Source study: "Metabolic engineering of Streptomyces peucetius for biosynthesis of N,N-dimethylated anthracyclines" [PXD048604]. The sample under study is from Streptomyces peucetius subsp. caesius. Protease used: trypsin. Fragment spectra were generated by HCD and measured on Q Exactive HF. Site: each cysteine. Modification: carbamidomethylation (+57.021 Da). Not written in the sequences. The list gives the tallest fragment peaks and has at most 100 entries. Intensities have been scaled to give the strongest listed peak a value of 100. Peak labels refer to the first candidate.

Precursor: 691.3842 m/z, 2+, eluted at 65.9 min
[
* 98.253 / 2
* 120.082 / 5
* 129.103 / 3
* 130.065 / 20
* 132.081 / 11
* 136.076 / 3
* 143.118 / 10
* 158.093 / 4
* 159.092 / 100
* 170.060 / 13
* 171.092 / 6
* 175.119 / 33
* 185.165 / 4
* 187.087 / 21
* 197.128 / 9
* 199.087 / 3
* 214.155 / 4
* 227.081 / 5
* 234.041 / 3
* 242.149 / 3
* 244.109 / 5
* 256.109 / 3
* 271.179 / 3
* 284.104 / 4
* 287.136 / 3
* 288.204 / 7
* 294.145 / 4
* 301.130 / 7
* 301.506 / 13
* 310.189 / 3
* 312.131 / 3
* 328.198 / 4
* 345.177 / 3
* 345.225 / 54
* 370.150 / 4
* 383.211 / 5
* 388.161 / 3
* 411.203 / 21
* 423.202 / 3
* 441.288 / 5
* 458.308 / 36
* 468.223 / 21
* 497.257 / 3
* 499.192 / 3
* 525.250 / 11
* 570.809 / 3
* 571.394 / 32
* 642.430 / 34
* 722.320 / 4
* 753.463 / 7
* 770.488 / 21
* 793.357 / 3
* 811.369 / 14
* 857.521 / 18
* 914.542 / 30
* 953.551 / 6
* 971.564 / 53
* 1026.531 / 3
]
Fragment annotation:
y_1+: 175.119
y_2+: 288.204
y_3+: 345.225
y_4+: 458.308
y_5+: 571.394
y_6+: 642.430
y_7+: 770.488
y_8+: 857.521
y_9+: 914.542
y_10+: 971.564
b_3+: 411.203
b_4+: 468.223
b_5+: 525.250
b_8+: 811.369
y_1-NH3+: 158.093
y_2-NH3+: 271.179
y_3-NH3+: 328.198
y_7-NH3+: 753.463
y_10-H2O+: 953.551
y_11-NH3++: 570.809
b_7-H2O+: 722.320
b_8-H2O+: 793.357
a_2+: 197.128
a_3+: 383.211
int(WG): 244.109
int(SQA): 287.136
int(WGG): 301.130
int(WGGS): 388.161
imm(W): 159.092
Best match: [Gln->pyro-Glu]-QIWGGSQALLGLR
ID confidence: confident
Elemental formula: C63H100N18O17; Theoretical neutral mass: 1380.7514 Da; Mass error: +1.8 ppm; Backbone bonds with an ion: 10 of 12; Observed mass: 1380.754 Da; Order not fixed by the main ion series: Q1-W3